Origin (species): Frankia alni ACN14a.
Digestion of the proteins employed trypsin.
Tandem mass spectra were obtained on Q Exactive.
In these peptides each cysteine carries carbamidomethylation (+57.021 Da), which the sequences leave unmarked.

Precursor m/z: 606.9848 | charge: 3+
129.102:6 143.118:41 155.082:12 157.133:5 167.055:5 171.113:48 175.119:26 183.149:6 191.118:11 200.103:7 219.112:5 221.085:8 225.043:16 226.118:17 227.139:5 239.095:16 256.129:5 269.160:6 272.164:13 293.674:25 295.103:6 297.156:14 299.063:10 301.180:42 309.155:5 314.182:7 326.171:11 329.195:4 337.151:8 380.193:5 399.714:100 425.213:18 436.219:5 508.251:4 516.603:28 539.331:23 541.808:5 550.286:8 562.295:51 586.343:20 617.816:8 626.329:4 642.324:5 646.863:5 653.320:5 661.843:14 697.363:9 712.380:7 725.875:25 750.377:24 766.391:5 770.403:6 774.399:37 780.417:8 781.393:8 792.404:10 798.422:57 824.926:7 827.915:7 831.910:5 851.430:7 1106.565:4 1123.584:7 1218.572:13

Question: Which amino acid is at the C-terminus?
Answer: Arginine (R).

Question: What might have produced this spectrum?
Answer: AVTPGAAQPIDPDTGRPR - near certain

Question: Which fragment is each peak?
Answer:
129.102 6 none
143.118 41 a2
155.082 12 internal PG
157.133 5 none
167.055 5 none
171.113 48 b2
175.119 26 y1
183.149 6 none
191.118 11 none
200.103 7 internal AQ
219.112 5 none
221.085 8 none
225.043 16 none
226.118 17 internal QP
227.139 5 none
239.095 16 none
256.129 5 internal TPG
269.160 6 none
272.164 13 b3
293.674 25 y5(2+)
295.103 6 none
297.156 14 internal AQP
299.063 10 none
301.180 42 none
309.155 5 none
314.182 7 none
326.171 11 internal PID
329.195 4 none
337.151 8 none
380.193 5 none
399.714 100 y7(2+)
425.213 18 internal PGAAQ
436.219 5 none
508.251 4 none
516.603 28 y15(3+)
539.331 23 none
541.808 5 none
550.286 8 y16(3+)
562.295 51 y10(2+)
586.343 20 y5
617.816 8 y11-NH3(2+)
626.329 4 y11(2+)
642.324 5 none
646.863 5 none
653.320 5 none
661.843 14 y12(2+)
697.363 9 y13(2+)
712.380 7 none
725.875 25 y14(2+)
750.377 24 none
766.391 5 none
770.403 6 none
774.399 37 b16(2+)
780.417 8 y7-H2O
781.393 8 y7-NH3
792.404 10 none
798.422 57 y7
824.926 7 y16(2+)
827.915 7 none
831.910 5 none
851.430 7 none
1106.565 4 y10-NH3
1123.584 7 y10
1218.572 13 none